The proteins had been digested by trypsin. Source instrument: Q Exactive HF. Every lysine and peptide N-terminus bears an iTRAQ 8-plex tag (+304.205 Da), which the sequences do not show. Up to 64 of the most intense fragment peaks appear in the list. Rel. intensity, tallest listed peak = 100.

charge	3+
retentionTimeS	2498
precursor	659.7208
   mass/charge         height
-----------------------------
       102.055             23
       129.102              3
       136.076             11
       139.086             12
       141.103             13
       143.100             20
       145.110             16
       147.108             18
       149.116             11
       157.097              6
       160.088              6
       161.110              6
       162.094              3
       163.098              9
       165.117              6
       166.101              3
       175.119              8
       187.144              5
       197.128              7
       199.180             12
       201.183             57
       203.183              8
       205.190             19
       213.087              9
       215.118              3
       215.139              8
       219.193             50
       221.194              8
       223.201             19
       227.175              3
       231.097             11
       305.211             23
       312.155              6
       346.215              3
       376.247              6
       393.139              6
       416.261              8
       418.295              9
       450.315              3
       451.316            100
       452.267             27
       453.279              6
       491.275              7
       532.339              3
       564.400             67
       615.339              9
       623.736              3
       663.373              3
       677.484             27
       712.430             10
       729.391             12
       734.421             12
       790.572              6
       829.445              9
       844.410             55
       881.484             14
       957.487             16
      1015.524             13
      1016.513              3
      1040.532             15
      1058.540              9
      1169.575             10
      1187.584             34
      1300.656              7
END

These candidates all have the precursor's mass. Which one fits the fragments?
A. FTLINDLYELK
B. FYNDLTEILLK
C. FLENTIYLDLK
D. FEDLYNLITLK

Answer B: FYNDLTEILLK. How many b and y ions match? 2 for A, 10 for B, 2 for C and 2 for D.

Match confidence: 99%
Assigned peaks: 102.055 imm E, 136.076 imm Y, 187.144 int. LT-CO, 197.128 int. LT-H2O, 199.180 int. IL-CO, 213.087 int. TE-H2O, 215.139 int. LT, 227.175 int. IL, 231.097 int. TE, 305.211 tag ion, 393.139 int. YND, 451.316 y1, 564.400 y2, 615.339 b2, 677.484 y3, 790.572 y4, 844.410 b4, 957.487 b5, 1040.532 b6-H2O, 1058.540 b6, 1169.575 b7-H2O, 1187.584 b7, 1300.656 b8